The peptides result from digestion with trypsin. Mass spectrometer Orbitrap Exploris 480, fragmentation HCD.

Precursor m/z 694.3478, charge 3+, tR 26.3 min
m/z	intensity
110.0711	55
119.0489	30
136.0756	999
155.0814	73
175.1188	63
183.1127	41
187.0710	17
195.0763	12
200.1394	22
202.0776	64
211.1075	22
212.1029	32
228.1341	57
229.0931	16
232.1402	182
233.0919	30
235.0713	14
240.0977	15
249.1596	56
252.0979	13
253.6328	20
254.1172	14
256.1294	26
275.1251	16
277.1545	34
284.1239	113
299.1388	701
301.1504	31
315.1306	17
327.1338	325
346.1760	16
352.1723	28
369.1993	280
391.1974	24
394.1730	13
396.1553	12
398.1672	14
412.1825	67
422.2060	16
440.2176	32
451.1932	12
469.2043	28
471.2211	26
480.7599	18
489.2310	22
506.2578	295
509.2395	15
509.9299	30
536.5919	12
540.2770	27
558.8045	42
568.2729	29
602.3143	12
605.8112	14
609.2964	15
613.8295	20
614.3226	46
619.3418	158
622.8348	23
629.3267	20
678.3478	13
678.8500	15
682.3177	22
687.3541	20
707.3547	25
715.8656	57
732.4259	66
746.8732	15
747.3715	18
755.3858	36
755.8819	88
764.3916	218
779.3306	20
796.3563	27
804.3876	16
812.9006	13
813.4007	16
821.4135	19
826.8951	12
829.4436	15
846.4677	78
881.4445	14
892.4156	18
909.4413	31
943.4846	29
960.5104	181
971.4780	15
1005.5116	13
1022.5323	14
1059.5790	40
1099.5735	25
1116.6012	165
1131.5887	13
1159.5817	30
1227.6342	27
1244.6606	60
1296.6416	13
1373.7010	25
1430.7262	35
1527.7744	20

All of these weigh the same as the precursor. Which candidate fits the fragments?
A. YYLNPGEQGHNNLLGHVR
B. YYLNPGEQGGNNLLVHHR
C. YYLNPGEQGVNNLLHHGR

C

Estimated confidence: very strong, 99%
Ions assigned:
ion	m/z
immonium Y	136.0756
a2	299.1388
b2	327.1338
y4	506.2578
y3	369.1993
y14++	764.3916
y2	232.1402
y8	960.5104
y10	1116.6012
y5	619.3418
internal-PGE	284.1239
y14-NH3++	755.8819
y7	846.4677
internal-PG	155.0814
internal-PGEQ	412.1825
y6	732.4259
y1	175.1188
y11	1244.6606
y13++	715.8656
internal-LN	228.1341
internal-YL-CO	249.1596
immonium H	110.0711
y11-NH3++	614.3226
y10++	558.8045
y9	1059.5790
y14-H2O++	755.3858
y13	1430.7262
internal-YL	277.1545
b3	440.2176
internal-NP	212.1029
internal-PGEQGV	568.2729
y8-NH3	943.4846
y3-NH3	352.1723
internal-PGEQG	469.2043
y11-NH3	1227.6342
y12	1373.7010
y13-NH3++	707.3547
y10-NH3	1099.5735
internal-YLN	391.1974
y11++	622.8348
internal-LN-CO	200.1394
y4-NH3	489.2310
y12++	687.3541
y4++	253.6328
y14	1527.7744
y15++	821.4135
y8++	480.7599
internal-GE	187.0710
internal-GEQ	315.1306
b3-H2O	422.2060
internal-HH	275.1251
internal-NN	229.0931
y15-NH3++ M+1	813.4007
y12-H2O++ M+1	678.8500
y7-NH3	829.4436
internal-NPGE	398.1672
y15-NH3++	812.9006
y12-H2O++	678.3478
y5-NH3	602.3143